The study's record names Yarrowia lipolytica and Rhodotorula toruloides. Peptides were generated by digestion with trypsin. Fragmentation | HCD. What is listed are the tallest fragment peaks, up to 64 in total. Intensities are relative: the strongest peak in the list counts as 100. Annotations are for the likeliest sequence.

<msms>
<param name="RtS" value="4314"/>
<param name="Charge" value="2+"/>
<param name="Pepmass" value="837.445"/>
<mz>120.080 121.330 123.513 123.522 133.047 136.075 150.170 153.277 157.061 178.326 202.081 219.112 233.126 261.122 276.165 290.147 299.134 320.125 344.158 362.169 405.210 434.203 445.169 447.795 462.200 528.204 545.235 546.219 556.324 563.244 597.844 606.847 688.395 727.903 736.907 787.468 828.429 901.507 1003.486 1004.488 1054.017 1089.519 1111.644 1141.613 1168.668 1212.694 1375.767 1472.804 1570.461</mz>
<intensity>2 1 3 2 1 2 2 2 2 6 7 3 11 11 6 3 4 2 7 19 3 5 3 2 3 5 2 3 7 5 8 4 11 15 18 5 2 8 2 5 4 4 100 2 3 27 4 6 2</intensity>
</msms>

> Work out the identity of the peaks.
276.165 is y2 +TR, 405.210 is y3 +E, 688.395 is y6 +GLI, 787.468 is y7 +V, 901.507 is y8 +N, 1111.644 is y10 +PL, 556.324 is y10++, 1212.694 is y11 +T, 606.847 is y11++, 1375.767 is y12 +Y, 1472.804 is y13 +P, 736.907 is y13++, 202.081 is b2 +SN, 299.134 is b3 +P, 462.200 is b4 +Y, 563.244 is b5 +T, 597.844 is y11-H2O++, 727.903 is y13-H2O++, 445.169 is b4-NH3, 545.235 is b5-H2O, 546.219 is b5-NH3, 434.203 is a4, 828.429 is parent-H2O++, 233.126 is int PY-CO, 261.122 is int PY, 344.158 is int PYT-H2O, 362.169 is int PYT, 136.075 is imm. Y

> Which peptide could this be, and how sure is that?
{"SNPYTPLNVGLIETR": "very high"}

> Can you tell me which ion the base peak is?
m/z 1111.644 is y10: the last 10 residues (PLNVGLIETR), charge 1+.

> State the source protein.
Cell polarity protein, Tea1 (FGENESH: predicted gene_5.529, A0A0K3CDX1, Rhodotorula toruloides), residues 209 to 223; the same sequence is also encoded elsewhere (other genes: 1).

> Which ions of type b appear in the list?
b2, b3, b4 and b5.